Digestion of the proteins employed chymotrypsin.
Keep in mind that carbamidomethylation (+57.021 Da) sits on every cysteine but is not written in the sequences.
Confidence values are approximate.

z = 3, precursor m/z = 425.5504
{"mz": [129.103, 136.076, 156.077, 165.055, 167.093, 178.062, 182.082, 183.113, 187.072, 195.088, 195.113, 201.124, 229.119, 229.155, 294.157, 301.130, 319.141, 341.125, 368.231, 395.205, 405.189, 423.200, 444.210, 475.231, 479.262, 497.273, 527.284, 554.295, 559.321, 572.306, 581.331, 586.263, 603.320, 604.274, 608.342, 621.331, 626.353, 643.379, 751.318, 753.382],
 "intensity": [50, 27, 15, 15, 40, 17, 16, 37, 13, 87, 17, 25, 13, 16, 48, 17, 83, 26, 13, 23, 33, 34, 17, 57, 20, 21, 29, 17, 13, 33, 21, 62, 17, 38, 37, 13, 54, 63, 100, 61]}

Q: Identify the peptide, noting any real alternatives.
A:
1. KKEGEVEVGHY [99%]

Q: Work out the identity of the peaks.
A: b(2)++ 129.10, imm. Y 136.08, y(1) 182.08, VGH internal 294.16, y(2)-H2O 301.13, y(2) 319.14, b(3)-H2O 368.23, EVGH internal 423.20, KEGE internal 444.21, y(4) 475.23, b(5)-H2O 554.30, b(5) 572.31, y(5)-H2O 586.26, y(5) 604.27

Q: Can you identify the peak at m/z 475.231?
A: The ion y(4) gives the peak at m/z 475.231; it corresponds to the last 4 residues (VGHY), charge 1+.

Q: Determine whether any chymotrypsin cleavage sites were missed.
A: None.

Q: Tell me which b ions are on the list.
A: b2 and b5.

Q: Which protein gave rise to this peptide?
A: RNAi-Induced Longevity (ril-1, O17694), residues 129 to 139.